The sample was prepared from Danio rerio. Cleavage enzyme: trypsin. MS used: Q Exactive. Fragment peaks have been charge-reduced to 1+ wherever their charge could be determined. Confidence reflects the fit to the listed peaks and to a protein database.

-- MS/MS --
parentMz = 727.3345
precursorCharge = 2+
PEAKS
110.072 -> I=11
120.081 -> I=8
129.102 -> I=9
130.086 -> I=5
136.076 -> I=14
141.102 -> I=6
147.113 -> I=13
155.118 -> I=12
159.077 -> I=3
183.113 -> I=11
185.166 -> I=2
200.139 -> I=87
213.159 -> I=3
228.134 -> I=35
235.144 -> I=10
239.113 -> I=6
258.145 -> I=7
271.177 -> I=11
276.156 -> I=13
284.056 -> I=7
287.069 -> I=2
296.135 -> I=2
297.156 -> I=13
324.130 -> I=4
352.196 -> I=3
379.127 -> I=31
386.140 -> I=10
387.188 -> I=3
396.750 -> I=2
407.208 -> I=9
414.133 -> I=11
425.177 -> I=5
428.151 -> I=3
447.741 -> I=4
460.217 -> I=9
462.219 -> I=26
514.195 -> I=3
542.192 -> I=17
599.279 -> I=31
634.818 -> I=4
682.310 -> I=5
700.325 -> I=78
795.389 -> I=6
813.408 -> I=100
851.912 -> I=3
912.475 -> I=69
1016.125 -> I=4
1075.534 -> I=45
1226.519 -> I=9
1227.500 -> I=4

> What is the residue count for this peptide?
Peptide length = 12 residues.

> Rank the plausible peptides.
1) NIC(triox)YVITHGEEK | probable, 90%

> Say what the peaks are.
imm H at 110.072 | y1-H2O at 129.102 | y1-NH3 at 130.086 | imm Y at 136.076 | y1 at 147.113 | internal-VI-CO at 185.166 | a2 at 200.139 | internal-VI at 213.159 | b2 at 228.134 | internal-TH at 239.113 | y2-H2O at 258.145 | y2 at 276.156 | internal-THG at 296.135 | internal-HGE at 324.130 | internal-ITH at 352.196 | b3 at 379.127 | y3-H2O at 387.188 | y7(2+) at 407.208 | internal-C(triox)YV at 414.133 | internal-THGE at 425.177 | internal-IC(triox)Y at 428.151 | y8-H2O(2+) at 447.741 | y4 at 462.219 | a4 at 514.195 | b4 at 542.192 | y5 at 599.279 | y6-H2O at 682.310 | y6 at 700.325 | y7-H2O at 795.389 | y7 at 813.408 | y8 at 912.475 | y9 at 1075.534

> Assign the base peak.
At m/z 813.408: y7, corresponding to the last 7 residues (ITHGEEK), charge 1+.